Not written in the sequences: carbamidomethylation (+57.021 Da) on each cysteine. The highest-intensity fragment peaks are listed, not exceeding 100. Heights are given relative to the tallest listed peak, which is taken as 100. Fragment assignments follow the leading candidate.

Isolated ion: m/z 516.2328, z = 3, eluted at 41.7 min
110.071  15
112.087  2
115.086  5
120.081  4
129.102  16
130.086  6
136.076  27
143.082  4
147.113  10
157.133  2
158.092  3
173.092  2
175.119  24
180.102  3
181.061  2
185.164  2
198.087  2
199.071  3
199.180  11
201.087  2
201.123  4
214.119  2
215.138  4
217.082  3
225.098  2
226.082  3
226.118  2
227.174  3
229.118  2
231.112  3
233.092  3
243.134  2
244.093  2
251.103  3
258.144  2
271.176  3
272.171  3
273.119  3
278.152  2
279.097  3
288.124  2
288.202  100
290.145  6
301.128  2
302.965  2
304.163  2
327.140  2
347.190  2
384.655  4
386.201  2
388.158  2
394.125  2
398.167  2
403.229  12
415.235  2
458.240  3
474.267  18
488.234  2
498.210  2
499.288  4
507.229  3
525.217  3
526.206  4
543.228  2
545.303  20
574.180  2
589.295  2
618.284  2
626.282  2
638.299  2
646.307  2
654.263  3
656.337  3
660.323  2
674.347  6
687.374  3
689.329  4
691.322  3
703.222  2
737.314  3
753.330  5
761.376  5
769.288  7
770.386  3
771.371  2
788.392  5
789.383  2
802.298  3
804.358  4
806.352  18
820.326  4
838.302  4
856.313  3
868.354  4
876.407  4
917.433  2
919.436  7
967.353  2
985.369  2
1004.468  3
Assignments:
y1 175.119
y2 290.145
y3 403.229
y4 474.267
y5 545.303
y6 674.347
y7 761.376
y8 876.407
y9 1004.468
b4 543.228
y1-NH3 158.092
y2-NH3 273.119
y3-NH3 386.201
y6-H2O 656.337
b2-H2O 225.098
b2-NH3 226.082
b3-H2O 388.158
b4-H2O 525.217
b4-NH3 526.206
b5-NH3 654.263
b5-H2O++ 327.140
b6-NH3 769.288
b6-H2O++ 384.655
b7-NH3 856.313
b8-NH3 985.369
immonium H 110.071
immonium R-NH3 112.087
immonium Y 136.076
Proposed peptide: QNYHQDSEAAIN(deam)R, 0.99
PTMs: deamidation on N12 | Molecular formula: C63H95N21O25 | Theoretical neutral mass: 1545.6808 Da | Precursor mass error: -2.7 ppm | Share of listed intensity explained: 35% | Bond coverage: 9 of 12 | Protein match: Ferritin heavy chain (FTH1, P02794) | Protein's organism: Homo sapiens | Order taken from the database: Q1-H4

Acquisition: The sample analysed here came from Homo sapiens. Sample details: material: high-grade serous ovarian tumour tissue; clinical group: high-grade serous ovarian cancer. Protein cleavage by trypsin. The experiment used HCD for fragmentation.